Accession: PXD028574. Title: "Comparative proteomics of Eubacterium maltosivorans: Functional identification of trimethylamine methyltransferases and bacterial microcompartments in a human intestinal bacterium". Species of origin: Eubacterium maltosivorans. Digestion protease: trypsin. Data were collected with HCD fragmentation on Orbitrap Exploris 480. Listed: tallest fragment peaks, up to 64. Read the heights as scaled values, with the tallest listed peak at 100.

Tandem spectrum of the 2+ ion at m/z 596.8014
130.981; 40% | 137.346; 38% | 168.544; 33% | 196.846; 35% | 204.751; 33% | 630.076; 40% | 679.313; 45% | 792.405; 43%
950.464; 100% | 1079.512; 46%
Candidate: IEGTLFGNGER
Match confidence: very likely
Next best: -
Modifications: none | Formula: C51H81N15O18 | Calculated mass: 1191.5884 Da | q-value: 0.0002 | Protein's organism: Eubacterium maltosivorans | Neutral mass: 1191.588 Da | Order not fixed by the main ion series: G3-T4, F6-R11
Peak labels: 679.31 y(6), 792.41 y(7) +L, 950.46 y(9) +GT, 1079.51 y(10) +E